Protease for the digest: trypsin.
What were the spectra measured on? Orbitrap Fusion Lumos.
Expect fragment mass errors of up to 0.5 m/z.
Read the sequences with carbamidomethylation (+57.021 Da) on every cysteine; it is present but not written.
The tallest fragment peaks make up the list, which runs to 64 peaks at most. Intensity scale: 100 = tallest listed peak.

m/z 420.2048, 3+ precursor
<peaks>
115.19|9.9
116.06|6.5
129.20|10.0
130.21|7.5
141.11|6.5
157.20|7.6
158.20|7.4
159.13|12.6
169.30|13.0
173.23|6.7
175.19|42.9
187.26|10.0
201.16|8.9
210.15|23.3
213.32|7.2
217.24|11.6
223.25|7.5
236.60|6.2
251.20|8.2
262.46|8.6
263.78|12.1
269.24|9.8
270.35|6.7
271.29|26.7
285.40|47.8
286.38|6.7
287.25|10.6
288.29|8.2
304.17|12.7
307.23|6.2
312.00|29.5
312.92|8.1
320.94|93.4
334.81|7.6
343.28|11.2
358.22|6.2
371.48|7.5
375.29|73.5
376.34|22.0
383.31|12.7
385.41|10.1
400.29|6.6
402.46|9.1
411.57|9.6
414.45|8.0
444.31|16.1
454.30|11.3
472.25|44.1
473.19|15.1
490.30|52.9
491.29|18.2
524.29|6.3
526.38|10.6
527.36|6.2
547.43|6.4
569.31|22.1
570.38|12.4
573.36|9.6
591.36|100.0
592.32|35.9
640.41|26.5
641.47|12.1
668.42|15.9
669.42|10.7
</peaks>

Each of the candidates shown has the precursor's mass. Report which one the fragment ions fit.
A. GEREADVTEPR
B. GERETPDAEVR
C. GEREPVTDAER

Answer: C, GEREPVTDAER.

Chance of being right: 99%
Peak assignments:
175.19 → y1
304.17 → y2
375.29 → y3
490.30 → y4
591.36 → y5
343.28 → b3
472.25 → b4
569.31 → b5
285.40 → b5²⁺
668.42 → b6
334.81 → b6²⁺
157.20 → y1-H2O
454.30 → b4-H2O
159.13 → a2
444.31 → a4
287.25 → y2-NH3 or y5-H2O²⁺
385.41 → b7²⁺ or y7-H2O²⁺
376.34 → y3 M+1
473.19 → b4 M+1
491.29 → y4 M+1
592.32 → y5 M+1